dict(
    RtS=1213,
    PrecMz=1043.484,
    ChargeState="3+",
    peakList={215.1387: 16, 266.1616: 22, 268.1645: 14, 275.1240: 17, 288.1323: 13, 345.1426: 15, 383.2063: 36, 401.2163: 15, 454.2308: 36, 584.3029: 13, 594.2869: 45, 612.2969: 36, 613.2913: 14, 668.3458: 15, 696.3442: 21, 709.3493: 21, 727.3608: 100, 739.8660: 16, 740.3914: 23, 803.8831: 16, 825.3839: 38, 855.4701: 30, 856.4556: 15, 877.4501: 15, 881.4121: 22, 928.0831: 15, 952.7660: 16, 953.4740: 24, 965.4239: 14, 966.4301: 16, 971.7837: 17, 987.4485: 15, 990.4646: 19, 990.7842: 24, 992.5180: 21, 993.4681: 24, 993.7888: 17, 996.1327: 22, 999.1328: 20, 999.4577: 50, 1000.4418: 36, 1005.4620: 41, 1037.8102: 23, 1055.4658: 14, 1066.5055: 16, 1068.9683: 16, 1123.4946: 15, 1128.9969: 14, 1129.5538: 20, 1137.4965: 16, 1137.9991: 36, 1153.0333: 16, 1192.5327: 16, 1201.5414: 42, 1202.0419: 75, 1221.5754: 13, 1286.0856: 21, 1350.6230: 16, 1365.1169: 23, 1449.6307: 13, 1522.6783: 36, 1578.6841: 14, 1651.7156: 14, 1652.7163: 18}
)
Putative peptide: LTWASHEKMHEGDEGPGHHHKPGLGEGTP [0.90]
Mods: none | Elemental formula: C135H198N42O43S | Calculated monoisotopic mass: 3127.4319 Da | Share of listed intensity explained: 62% | Bond coverage: 13 of 28 | Species: Homo sapiens | Observed mass: 3127.430 Da
What each peak is:
m/z 727.36: y8
m/z 1202.04: b21^2+ isotope
m/z 1201.54: b21^2+
m/z 825.38: b7
m/z 612.30: y7-H2O
m/z 454.23: internal PGLGE
m/z 1522.68: b13
m/z 383.21: b3-H2O
m/z 1138.00: b20^2+ isotope
m/z 1000.44: b18^2+
m/z 855.47: y9
m/z 953.47: b8
m/z 1037.81: precursor-NH3^3+
m/z 266.16: internal HK
m/z 881.41: y18-NH3^2+
m/z 992.52: y10
m/z 709.35: y8-H2O
m/z 696.34: b6
m/z 1129.55: y11
m/z 1652.72: b14 isotope
m/z 275.12: internal HH
m/z 1137.50: b20^2+
m/z 1066.51: b9-H2O
m/z 1068.97: b19^2+
m/z 803.88: y16^2+
m/z 1350.62: b11
m/z 1192.53: b21-H2O^2+
m/z 215.14: b2
m/z 668.35: a6
m/z 345.14: internal GEGT
m/z 401.22: b3
m/z 1651.72: b14
m/z 268.16: internal PGL
m/z 1129.00: b20-NH3^2+
m/z 1221.58: b10
m/z 288.13: internal TW

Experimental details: The material is from Homo sapiens. Which fragmentation method? HCD.